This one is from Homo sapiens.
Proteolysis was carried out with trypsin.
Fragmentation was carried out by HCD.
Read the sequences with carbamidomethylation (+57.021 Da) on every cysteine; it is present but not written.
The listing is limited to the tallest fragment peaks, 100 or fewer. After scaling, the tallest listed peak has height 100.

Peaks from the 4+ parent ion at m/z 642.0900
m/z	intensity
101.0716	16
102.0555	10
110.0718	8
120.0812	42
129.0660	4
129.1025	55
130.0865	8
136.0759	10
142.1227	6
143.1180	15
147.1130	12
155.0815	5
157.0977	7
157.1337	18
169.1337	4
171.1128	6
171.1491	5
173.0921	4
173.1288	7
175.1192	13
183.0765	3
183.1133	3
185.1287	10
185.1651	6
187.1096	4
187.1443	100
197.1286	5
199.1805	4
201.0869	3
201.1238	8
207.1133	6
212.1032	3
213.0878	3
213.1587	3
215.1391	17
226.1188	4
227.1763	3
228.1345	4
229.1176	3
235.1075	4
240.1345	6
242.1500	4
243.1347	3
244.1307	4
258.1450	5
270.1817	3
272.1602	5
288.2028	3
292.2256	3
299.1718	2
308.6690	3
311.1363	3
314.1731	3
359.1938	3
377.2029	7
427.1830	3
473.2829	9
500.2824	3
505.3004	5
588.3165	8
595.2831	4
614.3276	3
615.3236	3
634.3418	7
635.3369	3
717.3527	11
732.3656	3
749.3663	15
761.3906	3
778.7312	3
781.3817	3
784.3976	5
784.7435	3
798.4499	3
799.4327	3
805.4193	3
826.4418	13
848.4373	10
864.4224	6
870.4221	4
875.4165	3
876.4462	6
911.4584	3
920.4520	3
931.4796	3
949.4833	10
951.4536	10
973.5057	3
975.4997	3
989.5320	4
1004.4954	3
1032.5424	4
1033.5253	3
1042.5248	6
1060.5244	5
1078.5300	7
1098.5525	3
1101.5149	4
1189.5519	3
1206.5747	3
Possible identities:
1. TIGVIDKEKDFLQETVDEKTEK	near certain
Modified residues: none | Formula: C112H185N27O41 | Theoretical neutral mass: 2564.3221 Da | Explained intensity: 60% | Backbone bonds with an ion: 12 of 21 | Neutral mass: 2564.331 Da | Order not fixed by the main ion series: T1-I2, I5-L12, T20-E21
Fragment ions: 187.1443: a2; 129.1025: y1-18; 120.0812: imm. F; 215.1391: b2; 101.0716: imm. Q; 143.1180: int. IG-28; 749.3663: y6; 147.1130: y1; 848.4373: y7; 949.4833: y8; 102.0555: imm. E; 130.0865: y1-17; 201.1238: int. TV; 634.3418: y5; 173.1288: int. TV-28; 157.0977: int. GV; 1078.5300: y9; 377.2029: y3; 171.1128: int. IG; 185.1651: int. VI-28; 272.1602: b3; 784.3976: y20^3+; 258.1450: y2-18; 1060.5244: y9-18; 197.1286: b2-18; 505.3004: y4; 242.1500: int. LQ; 244.1307: int. DK; 595.2831: y10-17^2+; 229.1176: int. ID; 1206.5747: y10; 359.1938: y3-18; 270.1817: int. IGV; 213.1587: int. VI; 1189.5519: y10-17; 732.3656: y18^3+; 615.3236: b11-17^2+; 308.6690: y5-18^2+; 183.1133: int. TV-18; 931.4796: y8-18; 975.4997: y16-17^2+